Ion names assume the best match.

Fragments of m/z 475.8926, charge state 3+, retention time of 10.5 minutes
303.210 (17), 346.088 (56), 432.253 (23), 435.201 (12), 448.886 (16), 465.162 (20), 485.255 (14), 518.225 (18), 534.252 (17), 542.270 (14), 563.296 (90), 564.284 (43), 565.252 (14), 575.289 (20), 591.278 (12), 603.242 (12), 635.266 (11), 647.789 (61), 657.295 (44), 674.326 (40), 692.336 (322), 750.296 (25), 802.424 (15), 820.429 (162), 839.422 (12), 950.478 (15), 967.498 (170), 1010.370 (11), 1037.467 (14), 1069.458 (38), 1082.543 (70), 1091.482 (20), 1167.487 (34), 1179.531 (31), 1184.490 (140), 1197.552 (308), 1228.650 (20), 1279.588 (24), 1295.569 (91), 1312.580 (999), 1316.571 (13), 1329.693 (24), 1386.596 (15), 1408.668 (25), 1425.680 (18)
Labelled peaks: y2 303.21; int DDD 346.09; y3 432.25; int KEME 518.23; y4 563.30; y10-H2O(2+) 647.79; y5-H2O 674.33; y5 692.34; y6-H2O 802.42; y6 820.43; y7-NH3 950.48; y7 967.50; y9-H2O 1179.53; y9 1197.55; y10-NH3 1295.57; y10 1312.58
Top hit: LDDDFKEMERK
Chance of being right: 99%
Alternative assignments: n/a
Chemical formula: C60H96N16O22S; Theoretical neutral mass: 1424.6606 Da; Precursor error: -3.2 ppm; Bonds covered: 8 of 10; Protein match: Endophilin-A1 (Sh3gl2, Q62420); Residues: 29-39; Organism: Mus musculus; Neutral mass: 1424.656 Da

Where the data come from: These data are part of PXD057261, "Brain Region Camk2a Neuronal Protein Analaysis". The sample was prepared from Mus musculus. Recorded for this sample: extract: BONCAT-labelled protein enrichment (DBCO beads). Digestion enzyme: trypsin. Measured on timsTOF Pro.